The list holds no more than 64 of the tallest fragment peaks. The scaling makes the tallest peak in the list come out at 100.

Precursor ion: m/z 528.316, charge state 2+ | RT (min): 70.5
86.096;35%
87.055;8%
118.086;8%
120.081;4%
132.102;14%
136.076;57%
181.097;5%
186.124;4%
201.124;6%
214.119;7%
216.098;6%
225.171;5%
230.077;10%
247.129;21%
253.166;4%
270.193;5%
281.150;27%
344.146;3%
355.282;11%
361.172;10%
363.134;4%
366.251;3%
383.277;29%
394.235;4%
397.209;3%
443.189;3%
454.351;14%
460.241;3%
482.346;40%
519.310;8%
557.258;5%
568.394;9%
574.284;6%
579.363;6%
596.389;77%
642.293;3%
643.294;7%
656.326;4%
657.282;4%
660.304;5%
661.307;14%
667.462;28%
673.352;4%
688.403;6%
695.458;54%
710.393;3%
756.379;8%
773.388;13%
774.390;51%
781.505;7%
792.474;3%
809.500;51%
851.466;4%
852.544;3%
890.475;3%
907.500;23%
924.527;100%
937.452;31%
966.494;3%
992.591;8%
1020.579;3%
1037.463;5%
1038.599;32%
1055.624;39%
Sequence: RLIVNVNDL
Probability correct: 0.99
Chemical formula: C46H82N14O14 | Theoretical neutral mass: 1054.6135 Da | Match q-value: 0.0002 | Source protein: DNA replication licensing factor MCM3 (MCM3, P25205) | Organism: Homo sapiens | Measured neutral mass: 1054.617 Da
Peaks accounted for:
924.527	b8
596.389	b5
695.458	b6
809.500	b7
482.346	b4
1055.624	parent
86.096	imm L/I
383.277	b3
667.462	a6
907.500	b8-NH3
247.129	y2
454.351	a4
132.102	y1
355.282	a3
230.077	internal ND
361.172	y3
568.394	a5
519.310	parent-H2O^2
87.055	imm N
214.119	internal VN
781.505	a7
579.363	b5-NH3
574.284	y5
270.193	b2
557.258	y5-NH3
253.166	b2-NH3
656.326	y6-NH3
673.352	y6
186.124	internal VN-CO
443.189	internal NVND
460.241	y4
366.251	b3-NH3
344.146	y3-NH3
792.474	b7-NH3
Looks chimeric with: SQM[+15.9949]PTVIYV, charge 2, m/z 527.27; its peaks: y1 118.086, b2 216.098, y2 281.150, b3 363.134, y3 394.235, b6 660.304, b7 773.388, y8 966.494

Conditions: Taxonomy: Homo sapiens. Sample details: run type: fraction series; strain: SK-N-MC expressing HLA-A*02:01; material: cells; health: Ewing sarcoma; treatment: untreated; extract: HLA class I peptides (bb7.2 immunoprecipitation); fraction: 4. Measurement was carried out with no protease digestion. Spectra were acquired on Orbitrap Fusion.